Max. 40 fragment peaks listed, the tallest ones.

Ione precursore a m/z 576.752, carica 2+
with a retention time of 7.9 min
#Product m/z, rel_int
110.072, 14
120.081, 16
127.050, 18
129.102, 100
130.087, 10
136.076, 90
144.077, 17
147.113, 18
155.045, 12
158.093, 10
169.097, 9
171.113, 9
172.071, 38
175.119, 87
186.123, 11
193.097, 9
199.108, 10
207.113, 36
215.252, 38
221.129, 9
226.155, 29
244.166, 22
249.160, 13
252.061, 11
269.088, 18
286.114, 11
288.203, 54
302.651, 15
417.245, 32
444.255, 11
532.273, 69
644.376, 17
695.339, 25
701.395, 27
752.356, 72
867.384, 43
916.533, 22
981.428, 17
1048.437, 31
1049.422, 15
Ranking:
#1 NGNDGYDEIR [0.99]
Chemical formula: C46H69N15O20; Share of listed intensity explained: 53%; Source protein: transketolase (LOC100837200, I1H1V5); Residues: 296-305; Organism: Brachypodium distachyon; Residues whose order the peaks leave open: N1-G2
Fragment annotation: 136.076 (imm(Y)) | 144.077 (a2) | 155.045 (b2-NH3) | 158.093 (y1-NH3) | 172.071 (b2) | 175.119 (y1) | 269.088 (b3-NH3) | 286.114 (b3) | 288.203 (y2) | 417.245 (y3) | 532.273 (y4) | 695.339 (y5) | 752.356 (y6) | 867.384 (y7) | 981.428 (y8)

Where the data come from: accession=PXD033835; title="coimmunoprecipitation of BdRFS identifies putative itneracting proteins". Species: Brachypodium distachyon. Sample conditions: material: leaf; health: healthy; extract: co-immunoprecipitation eluate, in-gel trypsin digest. The peptides result from digestion with trypsin. Spectra were acquired by HCD fragmentation; the instrument was Q Exactive HF.